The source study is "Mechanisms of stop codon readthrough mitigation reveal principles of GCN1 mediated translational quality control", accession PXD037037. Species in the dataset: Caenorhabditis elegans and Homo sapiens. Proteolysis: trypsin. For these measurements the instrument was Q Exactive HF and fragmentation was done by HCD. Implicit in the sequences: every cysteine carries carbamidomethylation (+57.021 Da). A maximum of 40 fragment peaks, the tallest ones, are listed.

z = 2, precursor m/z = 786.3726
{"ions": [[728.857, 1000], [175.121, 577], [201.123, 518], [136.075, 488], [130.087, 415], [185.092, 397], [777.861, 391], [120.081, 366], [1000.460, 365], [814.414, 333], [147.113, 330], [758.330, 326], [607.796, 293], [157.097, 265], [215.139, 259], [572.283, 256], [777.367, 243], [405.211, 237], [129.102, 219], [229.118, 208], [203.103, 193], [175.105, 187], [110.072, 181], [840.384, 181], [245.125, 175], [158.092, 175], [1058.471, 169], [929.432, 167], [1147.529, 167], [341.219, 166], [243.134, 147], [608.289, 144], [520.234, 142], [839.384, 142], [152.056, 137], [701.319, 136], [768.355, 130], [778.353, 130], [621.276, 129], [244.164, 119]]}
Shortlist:
1. DIEREDIEFYSR [99%]
Calculated mass: 1570.7264 Da
Precursor error: +2.7 ppm
Bonds covered: 10 of 11
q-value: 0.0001
From protein: T-complex protein 1 subunit delta (cct-4, P47208)
Ion assignments:
m/z 120.081: F immonium
m/z 136.075: Y immonium
m/z 158.092: y1-NH3
m/z 175.121: y1
m/z 201.123: a2
m/z 215.139: int IE-CO
m/z 229.118: b2
m/z 243.134: int IE
m/z 245.125: y2-NH3
m/z 572.283: y4
m/z 607.796: y9++
m/z 701.319: y5
m/z 728.857: y11++
m/z 758.330: b6
m/z 777.367: p-H2O++
m/z 777.861: p-NH3++
m/z 814.414: y6
m/z 929.432: y7
m/z 1000.460: b8
m/z 1058.471: y8
m/z 1147.529: b9